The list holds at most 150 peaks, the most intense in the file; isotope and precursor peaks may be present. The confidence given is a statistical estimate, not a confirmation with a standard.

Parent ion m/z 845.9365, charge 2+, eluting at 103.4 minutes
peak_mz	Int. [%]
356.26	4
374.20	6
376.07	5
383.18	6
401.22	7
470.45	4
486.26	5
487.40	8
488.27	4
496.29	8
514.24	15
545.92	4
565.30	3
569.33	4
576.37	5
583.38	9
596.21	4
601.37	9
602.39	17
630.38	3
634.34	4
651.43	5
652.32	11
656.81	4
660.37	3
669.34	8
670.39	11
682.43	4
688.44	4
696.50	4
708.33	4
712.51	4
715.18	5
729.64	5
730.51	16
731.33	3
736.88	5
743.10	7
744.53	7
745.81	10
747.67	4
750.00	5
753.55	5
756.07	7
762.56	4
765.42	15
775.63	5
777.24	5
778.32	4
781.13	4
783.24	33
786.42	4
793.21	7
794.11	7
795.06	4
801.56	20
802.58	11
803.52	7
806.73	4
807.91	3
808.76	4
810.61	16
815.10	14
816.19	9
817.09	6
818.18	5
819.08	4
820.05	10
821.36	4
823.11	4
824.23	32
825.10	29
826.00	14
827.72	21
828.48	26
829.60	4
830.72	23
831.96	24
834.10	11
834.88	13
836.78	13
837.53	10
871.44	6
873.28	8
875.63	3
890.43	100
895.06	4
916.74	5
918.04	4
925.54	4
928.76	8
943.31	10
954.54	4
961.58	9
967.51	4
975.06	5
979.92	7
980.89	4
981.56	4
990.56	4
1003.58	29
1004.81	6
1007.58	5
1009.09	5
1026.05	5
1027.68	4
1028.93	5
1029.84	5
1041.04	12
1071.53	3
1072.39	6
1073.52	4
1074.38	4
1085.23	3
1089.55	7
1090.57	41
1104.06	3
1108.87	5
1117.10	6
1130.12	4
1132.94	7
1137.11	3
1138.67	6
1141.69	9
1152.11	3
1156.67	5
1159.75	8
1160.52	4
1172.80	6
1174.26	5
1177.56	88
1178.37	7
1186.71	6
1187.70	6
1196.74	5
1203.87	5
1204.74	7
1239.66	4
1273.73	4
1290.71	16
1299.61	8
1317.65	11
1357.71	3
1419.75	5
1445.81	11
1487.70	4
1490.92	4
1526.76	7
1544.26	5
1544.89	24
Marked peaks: 374.20 y3; 487.40 y4; 602.39 y5; 730.51 y6; 890.43 y7; 1003.58 y8; 1090.57 y9; 1177.56 y10; 1290.71 y11; 1419.75 y12; 401.22 b4; 514.24 b5; 601.37 b6; 688.44 b7; 801.56 b8; 961.58 b9; 1089.55 b10; 1317.65 b12; 1445.81 b13; 1544.89 b14; 383.18 b4-H2O; 496.29 b5-H2O; 583.38 b6-H2O; 670.39 b7-H2O; 1071.53 b10-H2O; 1299.61 b12-H2O; 1526.76 b14-H2O; 836.78 parent-H2O++; 488.27 y4 isotope; 731.33 y6 isotope; 802.58 b8 isotope; 1178.37 y10 isotope
Proposed peptide: SLAEISSLC[Carbamidomethyl]QDLQVK
Estimated probability: 0.99
Elemental formula: C71H123N19O26S; Precursor mass error: -1.4 ppm; Share of listed intensity explained: 39%; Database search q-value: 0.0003; Protein: Acetoin utilization protein AcuB (acuB, P39066); Organism: Bacillus subtilis; Observed mass: 1689.858 Da

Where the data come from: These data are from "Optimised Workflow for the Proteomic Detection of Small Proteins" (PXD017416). Sample: Bacillus subtilis subsp. subtilis str. 168. It compares small protein enrichment on small-pore solid phase material, alternative proteases to trypsin (Lys-C, Arg-C, chymotrypsin) and a proteogenomic search database, and applies the protocol to cells grown under 14 conditions. For digestion, trypsin was used. Ions fragmented via CID. Fragment masses are of low resolution, good to about 0.5 m/z.